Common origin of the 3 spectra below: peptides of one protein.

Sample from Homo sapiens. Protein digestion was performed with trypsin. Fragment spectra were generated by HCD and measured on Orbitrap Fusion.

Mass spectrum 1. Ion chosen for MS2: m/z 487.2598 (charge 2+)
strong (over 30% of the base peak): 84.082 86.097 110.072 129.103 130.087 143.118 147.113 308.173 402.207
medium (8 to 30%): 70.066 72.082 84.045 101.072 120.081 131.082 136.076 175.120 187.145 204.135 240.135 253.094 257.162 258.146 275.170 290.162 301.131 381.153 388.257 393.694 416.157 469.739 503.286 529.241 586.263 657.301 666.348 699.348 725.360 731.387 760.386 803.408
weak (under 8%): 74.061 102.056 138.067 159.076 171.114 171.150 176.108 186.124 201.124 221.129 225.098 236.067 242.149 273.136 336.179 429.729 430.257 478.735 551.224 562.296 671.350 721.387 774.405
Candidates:
1) GLHYDIQK, probability 0.99
Annotated peaks: 147.113: y1; 275.170: y2; 388.257: y3; 503.286: y4; 666.348: y5; 803.408: y6; 402.207: y6^2; 171.114: b2; 308.173: b3; 586.263: b5; 699.348: b6; 129.103: y1-18; 130.087: y1-17; 257.162: y2-18; 258.146: y2-17; 393.694: y6-17^2; 290.162: b3-18; 143.118: a2; 671.350: a6; 242.149: IQ internal; 273.136: HY-28 internal; 301.131: HY internal; 416.157: HYD internal; 529.241: LHYD internal; 84.045: immonium Q-17; 84.082: immonium K-17; 86.097: immonium L/I; 101.072: immonium Q; 110.072: immonium H; 136.076: immonium Y

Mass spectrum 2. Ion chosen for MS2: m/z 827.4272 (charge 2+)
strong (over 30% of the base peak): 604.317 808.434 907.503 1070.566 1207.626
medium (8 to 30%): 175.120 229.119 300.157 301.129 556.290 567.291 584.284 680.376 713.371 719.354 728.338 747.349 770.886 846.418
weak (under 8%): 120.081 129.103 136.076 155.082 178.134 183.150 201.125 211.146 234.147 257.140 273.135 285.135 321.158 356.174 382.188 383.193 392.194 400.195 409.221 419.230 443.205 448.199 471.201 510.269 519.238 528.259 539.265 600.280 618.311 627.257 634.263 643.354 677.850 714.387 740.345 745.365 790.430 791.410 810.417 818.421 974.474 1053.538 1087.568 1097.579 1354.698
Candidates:
1) IDAFHYVQLGTAYR, probability 0.99
Annotated peaks: 175.120: y1; 409.221: y3; 510.269: y4; 567.291: y5; 680.376: y6; 808.434: y7; 907.503: y8; 1070.566: y9; 1207.626: y10; 604.317: y10^2; 1354.698: y11; 677.850: y11^2; 713.371: y12^2; 770.886: y13^2; 229.119: b2; 300.157: b3; 584.284: b5; 747.349: b6; 846.418: b7; 974.474: b8; 1087.568: b9; 321.158: y2-17; 392.194: y3-17; 790.430: y7-18; 791.410: y7-17; 1053.538: y9-17; 201.125: a2; 556.290: a5; 719.354: a6; 818.421: precursor-18^2; 257.140: FH-28 internal; 273.135: HY-28 internal; 285.135: FH internal; 301.129: HY internal; 356.174: AFH internal; 448.199: FHY internal; 471.201: DAFH internal; 519.238: AFHY internal; 528.259: HYVQ internal; 120.081: immonium F; 136.076: immonium Y

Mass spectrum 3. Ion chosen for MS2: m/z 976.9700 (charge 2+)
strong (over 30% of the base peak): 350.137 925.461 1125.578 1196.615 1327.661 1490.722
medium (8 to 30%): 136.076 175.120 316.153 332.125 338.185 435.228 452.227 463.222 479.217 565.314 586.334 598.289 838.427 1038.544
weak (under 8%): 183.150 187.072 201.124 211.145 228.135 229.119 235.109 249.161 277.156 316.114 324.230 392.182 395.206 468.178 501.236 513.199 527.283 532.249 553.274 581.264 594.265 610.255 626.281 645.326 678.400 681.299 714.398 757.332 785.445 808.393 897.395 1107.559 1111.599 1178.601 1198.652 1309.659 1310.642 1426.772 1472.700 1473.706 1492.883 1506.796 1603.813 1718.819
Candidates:
1) FSDLYMASLSC(cam)LLNYR, probability 0.99
Annotated peaks: 175.120: y1; 338.185: y2; 452.227: y3; 565.314: y4; 678.400: y5; 838.427: y6; 925.461: y7; 1038.544: y8; 1125.578: y9; 1196.615: y10; 1327.661: y11; 1490.722: y12; 1603.813: y13; 1718.819: y14; 235.109: b2; 350.137: b3; 463.222: b4; 626.281: b5; 757.332: b6; 1107.559: y9-18; 1178.601: y10-18; 1309.659: y11-18; 1310.642: y11-17; 1472.700: y12-18; 1473.706: y12-17; 332.125: b3-18; 897.395: b8-18; 435.228: a4; 598.289: a5; 201.124: SL internal; 228.135: LN internal; 229.119: DL internal; 249.161: LY-28 internal; 277.156: LY internal; 316.153: SDL internal; 392.182: DLY internal; 479.217: SDLY internal; 136.076: immonium Y

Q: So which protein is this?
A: 5'-nucleotidase domain-containing protein 2 (NT5DC2, Q9H857).

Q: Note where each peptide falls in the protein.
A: GLHYDIQK (120-127), IDAFHYVQLGTAYR (133-146), FSDLYMASLSCLLNYR (465-480).

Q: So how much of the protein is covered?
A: The peptides cover 38 of the 520 residues, i.e. 7%.